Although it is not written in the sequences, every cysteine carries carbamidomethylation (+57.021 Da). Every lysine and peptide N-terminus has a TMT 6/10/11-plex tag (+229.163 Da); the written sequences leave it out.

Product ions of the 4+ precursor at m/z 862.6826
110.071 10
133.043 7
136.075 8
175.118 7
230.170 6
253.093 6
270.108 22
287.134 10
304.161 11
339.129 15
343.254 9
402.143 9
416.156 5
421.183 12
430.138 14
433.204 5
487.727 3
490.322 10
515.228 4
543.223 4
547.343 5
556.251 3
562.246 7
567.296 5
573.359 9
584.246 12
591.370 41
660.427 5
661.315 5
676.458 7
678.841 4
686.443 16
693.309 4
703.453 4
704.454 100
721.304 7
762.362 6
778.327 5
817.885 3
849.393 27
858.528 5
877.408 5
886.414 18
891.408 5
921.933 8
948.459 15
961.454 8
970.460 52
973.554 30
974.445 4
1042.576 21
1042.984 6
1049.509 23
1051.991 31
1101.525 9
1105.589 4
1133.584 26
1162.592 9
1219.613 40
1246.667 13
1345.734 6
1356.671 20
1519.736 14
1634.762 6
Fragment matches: immonium H at 110.07; immonium C(cam) at 133.04; immonium Y at 136.08; y1 at 175.12; whole tag at 230.17; internal HD at 253.09; internal PGD at 270.11; y2-NH3 at 287.13; y2 at 304.16; b1 at 343.25; internal HDY at 416.16; internal PAHD at 421.18; internal PGDC at 430.14; y3 at 433.20; b2 at 490.32; internal PGDCL at 543.22; y4 at 562.25; b3-H2O at 573.36; internal PAHDY at 584.25; b3 at 591.37; y5 at 661.32; a4 at 676.46; y12^2+ at 678.84; b4-H2O at 686.44; b4 at 704.45; internal PAHDYH at 721.30; y6 at 762.36; y14^2+ at 817.89; y7 at 849.39; b6 at 858.53; y15-H2O^2+ at 877.41; y15^2+ at 886.41; y16^2+ at 921.93; y8 at 948.46; y17-H2O^2+ at 961.45; y17^2+ at 970.46; b7 at 973.55; y18-H2O^2+ at 1042.98; y9 at 1049.51; y18^2+ at 1051.99; y19^2+ at 1101.53; a8 at 1105.59; b8 at 1133.58; y10 at 1162.59; y11 at 1219.61; b9 at 1246.67; b10 at 1345.73; y12 at 1356.67; y13 at 1519.74; y14 at 1634.76
Shortlist:
* IFTLPGDCLVYPAHDYHGLTVSTVEEER | near certain
Calculated monoisotopic mass: 3446.7019 Da | Matched intensity: 89% | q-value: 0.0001 | Protein: Metallo-beta-lactamase domain-containing protein (ETHE1, A0ABI7Z1N7) | Location: 182-209 | Taxon: Felis catus | Observed mass: 3446.701 Da | Order not shown by the fragments: P5-G6

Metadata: Species of origin: Felis catus. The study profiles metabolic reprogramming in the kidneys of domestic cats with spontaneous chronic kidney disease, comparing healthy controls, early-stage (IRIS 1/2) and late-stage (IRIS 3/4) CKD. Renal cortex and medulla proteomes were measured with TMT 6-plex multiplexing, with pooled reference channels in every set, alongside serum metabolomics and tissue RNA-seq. Proteolysis: trypsin. Instrument: Orbitrap Fusion Lumos.